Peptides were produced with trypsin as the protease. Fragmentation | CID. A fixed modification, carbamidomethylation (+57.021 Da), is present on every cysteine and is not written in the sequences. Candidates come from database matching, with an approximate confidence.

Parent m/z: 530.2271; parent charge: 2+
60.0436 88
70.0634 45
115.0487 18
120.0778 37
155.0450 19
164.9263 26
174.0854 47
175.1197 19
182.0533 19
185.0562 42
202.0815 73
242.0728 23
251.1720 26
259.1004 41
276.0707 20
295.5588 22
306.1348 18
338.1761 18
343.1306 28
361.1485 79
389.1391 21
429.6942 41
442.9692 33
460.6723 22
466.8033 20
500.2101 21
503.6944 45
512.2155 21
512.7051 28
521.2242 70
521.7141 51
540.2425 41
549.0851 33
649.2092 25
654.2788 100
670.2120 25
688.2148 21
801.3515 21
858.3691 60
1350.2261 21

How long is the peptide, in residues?
9 residues.

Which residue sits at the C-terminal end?
R (arginine).

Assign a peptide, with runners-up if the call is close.
SNGFNDSYR [firm]

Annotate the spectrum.
175.1197	y1 +R
338.1761	y2 +Y
540.2425	y4 +DS
654.2788	y5 +N
801.3515	y6 +F
858.3691	y7 +G
429.6942	y7 2+
202.0815	b2 +SN
259.1004	b3 +G
185.0562	b2-NH3
242.0728	b3-NH3
389.1391	b4-NH3
60.0436	a1
174.0854	a2
521.2242	precursor-H2O 2+
521.7141	precursor-NH3 2+